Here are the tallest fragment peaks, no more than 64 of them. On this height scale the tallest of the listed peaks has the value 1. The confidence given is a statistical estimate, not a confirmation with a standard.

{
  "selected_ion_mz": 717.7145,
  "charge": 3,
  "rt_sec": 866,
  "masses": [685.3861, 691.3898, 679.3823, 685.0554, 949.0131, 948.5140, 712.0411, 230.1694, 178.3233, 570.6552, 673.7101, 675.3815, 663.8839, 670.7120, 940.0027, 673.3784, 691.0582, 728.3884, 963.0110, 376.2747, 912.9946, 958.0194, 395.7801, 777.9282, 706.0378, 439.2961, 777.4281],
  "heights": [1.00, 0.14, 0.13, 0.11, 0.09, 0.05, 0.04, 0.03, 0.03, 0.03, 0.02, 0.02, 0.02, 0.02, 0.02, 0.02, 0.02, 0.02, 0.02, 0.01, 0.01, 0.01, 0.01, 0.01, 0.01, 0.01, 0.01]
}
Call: (tmt)-NRTGS(ph)TSSSSSGK(tmt)K(tmt) [very weak]; (tmt)-NRTGSTS(ph)SSSSGK(tmt)K(tmt) [very weak]; (tmt)-NRTGSTSSSS(ph)SGK(tmt)K(tmt) [very weak]; (tmt)-NRTGSTSS(ph)SSSGK(tmt)K(tmt) [very weak]
Too few site-determining ions to place the modification firmly.
Fragment ions (best match): 230.17 tag ion, 376.27 y1, 395.78 y3++, 439.30 y4++, 663.88 y9++, 685.06 precursor-H3PO4+++, 712.04 precursor-NH3+++, 777.43 y12-H3PO4++, 777.93 y12-H3PO4++ 13C

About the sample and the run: Organism: Mus musculus. Conditions of this sample: strain: C57BL/6J; material: quadriceps muscle; extract: TiO2 phosphopeptide enrichment (acetyl-lysine flow-through); sex: female; mixed groups: young, aged, aged + Corylin, pooled reference. The digesting enzyme was trypsin. What were the spectra measured on? Orbitrap Fusion Lumos.